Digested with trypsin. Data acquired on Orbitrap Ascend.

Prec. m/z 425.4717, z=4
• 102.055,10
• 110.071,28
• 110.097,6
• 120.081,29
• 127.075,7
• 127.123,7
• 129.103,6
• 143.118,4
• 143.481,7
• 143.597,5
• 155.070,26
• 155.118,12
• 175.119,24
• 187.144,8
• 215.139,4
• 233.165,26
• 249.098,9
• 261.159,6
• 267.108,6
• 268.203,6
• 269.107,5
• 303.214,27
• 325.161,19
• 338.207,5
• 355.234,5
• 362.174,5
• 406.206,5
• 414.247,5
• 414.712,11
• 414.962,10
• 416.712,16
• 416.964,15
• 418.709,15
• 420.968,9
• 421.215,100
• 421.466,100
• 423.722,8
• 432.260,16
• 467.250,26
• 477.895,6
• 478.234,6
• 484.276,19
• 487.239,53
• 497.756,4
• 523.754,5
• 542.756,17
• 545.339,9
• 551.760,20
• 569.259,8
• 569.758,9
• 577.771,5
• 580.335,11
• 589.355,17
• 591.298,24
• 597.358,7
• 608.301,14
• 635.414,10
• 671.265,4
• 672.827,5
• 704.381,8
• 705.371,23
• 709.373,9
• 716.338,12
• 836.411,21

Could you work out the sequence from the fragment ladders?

The uncharged mass of the precursor at m/z 425.4717 (4+) is 1697.858 Da.

y ladder (C-terminus first), start = water + proton (19.018):
y1 175.119: +156.101 = R
y2 303.214: +128.095 = K
y3 432.260: +129.046 = E
y4 545.339: +113.079 = L/I
y5 705.371: +160.032 = C(+57.02)
y6 836.411: +131.040 = M
From the final y ion to the whole peptide (MH+): 862.45 = an open gap

For the b series, read from the N-terminus and start from a proton (1.007):
b1 155.118: +154.111 = K with the terminal +26.02
b2 268.203: +113.085 = L/I
b3 355.234: +87.031 = S
b4 484.276: +129.042 = E
b5 597.358: +113.082 = L/I

The complement of y 836.411 lies 266.10 from b 597.358: a gap that may be E + H (this step gives no order)

That gives [+26.0157]-KLSEL[266.10]MC[+57.0215]LEKR; these steps do not settle the rest. I and L are not distinguished.

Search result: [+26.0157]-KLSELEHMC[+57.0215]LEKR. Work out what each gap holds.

The gap of 266.10 is EH, calculated 266.102.
Whole peptide: calculated 1697.859 Da, measured 1697.858.

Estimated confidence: 90%
Fragment annotation: precursor-17(4+) at 421.215, precursor-17(4+) isotope at 421.466, y(7)(2+) at 487.239, imm. H at 110.071, y(2) at 303.214, b(4)-17 at 467.250, y(1) at 175.119, y(5) at 705.371, y(6) at 836.411, y(8)(2+) at 551.760, y(7)(3+) at 325.161, b(4) at 484.276, y(8)-18(2+) at 542.756, y(3) at 432.260, y(6)(2+) at 418.709, y(9)(2+) at 608.301, y(11)(2+) at 716.338, b(1) at 155.118, b(5)-17 at 580.335, imm. E at 102.055, precursor-18(4+) at 420.968, internal-EH-18 at 249.098, b(6)-17 at 709.373, b(9)-17(2+) isotope at 569.758, y(4) at 545.339, b(7)-17(2+) at 423.722, b(9)-17(2+) at 569.259, b(5) at 597.358, a(1) at 127.123, internal-EH at 267.108, y(7)-18(2+) at 478.234, b(2) at 268.203, y(11)(3+) at 477.895, y(3)-18 at 414.247, b(9)(2+) at 577.771, internal-HM at 269.107, b(3) at 355.234, y(10)(2+) at 672.827, b(3)-17 at 338.207, y(2)-17(2+) at 143.597, b(8)(2+) at 497.756